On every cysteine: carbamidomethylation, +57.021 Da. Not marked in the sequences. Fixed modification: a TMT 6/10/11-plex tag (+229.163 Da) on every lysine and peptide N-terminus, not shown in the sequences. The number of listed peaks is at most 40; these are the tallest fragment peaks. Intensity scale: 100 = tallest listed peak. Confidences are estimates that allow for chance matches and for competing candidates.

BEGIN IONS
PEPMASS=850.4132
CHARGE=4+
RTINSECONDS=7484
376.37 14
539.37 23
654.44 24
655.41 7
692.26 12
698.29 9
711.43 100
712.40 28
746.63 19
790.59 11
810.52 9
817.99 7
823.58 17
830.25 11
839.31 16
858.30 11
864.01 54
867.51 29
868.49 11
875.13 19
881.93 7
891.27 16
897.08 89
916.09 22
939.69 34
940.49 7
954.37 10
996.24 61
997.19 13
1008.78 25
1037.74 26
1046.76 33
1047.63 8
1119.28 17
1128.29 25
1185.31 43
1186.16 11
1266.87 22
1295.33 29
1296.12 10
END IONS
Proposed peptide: TM[Oxidation]VGFGPEDDHFVAELTYNYGVGDYK (confidence 99%)
Modified residues: oxidation on M2
Chemical formula: C149[13C]8H226N32[15N]2O48S
Calculated monoisotopic mass: 3397.6219 Da
Error: +0.5 ppm
Protein match: Glyoxalase domain-containing protein 4 (GLOD4, Q9HC38)
Peak identities: 376.37 -> y1+; 539.37 -> y2+; 654.44 -> y3+; 655.41 -> y3+ iso1; 711.43 -> y4+; 712.40 -> y4+ iso1; 810.52 -> y5+; 839.31 -> b13++; 867.51 -> y6+; 868.49 -> y6+ iso1; 875.13 -> b14++; 939.69 -> b15++; 996.24 -> b16++; 1037.74 -> b17-H2O++; 1046.76 -> b17++; 1119.28 -> b18-H2O++; 1128.29 -> b18++; 1185.31 -> b19++; 1266.87 -> b20++; 1295.33 -> b21++

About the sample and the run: Species sampled: Homo sapiens. For digestion, trypsin was used. Recorded with CID fragmentation (instrument: Orbitrap Fusion Lumos). Fragments were measured at unit resolution, so match them within 0.5 m/z.